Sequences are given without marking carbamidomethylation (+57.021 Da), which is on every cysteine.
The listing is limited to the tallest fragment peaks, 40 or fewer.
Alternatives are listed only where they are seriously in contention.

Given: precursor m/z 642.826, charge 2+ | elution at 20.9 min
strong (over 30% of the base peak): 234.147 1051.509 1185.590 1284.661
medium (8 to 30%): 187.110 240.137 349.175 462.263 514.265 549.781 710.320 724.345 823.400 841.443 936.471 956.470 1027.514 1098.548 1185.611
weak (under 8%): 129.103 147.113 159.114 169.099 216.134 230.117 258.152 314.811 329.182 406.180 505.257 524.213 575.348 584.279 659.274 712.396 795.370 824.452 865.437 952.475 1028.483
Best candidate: VSAADEHIIN(deam)SK
Confidence: near certain, 99%
Other possibilities: none
Modified residues: deamidation on N10
Formula: C54H89N15O21
Calculated monoisotopic mass: 1283.6357 Da
Intensity explained: 86%
Measured neutral mass: 1283.637 Da
Order not shown by the fragments: none
Explained peaks: 1284.66 [parent], 1185.59 [y11], 1051.51 [b10], 234.15 [y2], 1098.55 [y10], 1027.51 [y9], 349.18 [y3], 549.78 [y10^2], 956.47 [y8], 936.47 [b9], 240.14 [b3-18], 823.40 [b8], 710.32 [b7], 462.26 [y4], 514.27 [y9^2], 841.44 [y7], 187.11 [b2], 712.40 [y6], 575.35 [y5], 159.11 [a2], 169.10 [b2-18], 584.28 [y11-18^2], 505.26 [y9-18^2], 329.18 [b4], 147.11 [y1], 216.13 [y2-18], 129.10 [y1-18], 230.12 [SAA internal]

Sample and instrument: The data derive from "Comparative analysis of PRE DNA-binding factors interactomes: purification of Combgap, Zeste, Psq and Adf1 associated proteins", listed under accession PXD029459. Species of origin: Drosophila melanogaster. Affinity purification coupled to mass spectrometry was used to identify proteins associated with four Polycomb Response Element DNA-binding factors (Combgap, Psq, Zeste and Adf1) in Drosophila. Nuclear extracts from S2 cells were immunoprecipitated with polyclonal antibodies against each factor or with non-immune rabbit IgG as a control, each in triplicate. Sample conditions: strain: S2 cells; material: nuclear extract; extract: immunoprecipitation eluate. Enzyme used for proteolysis: trypsin. Instrument | Orbitrap Fusion Lumos.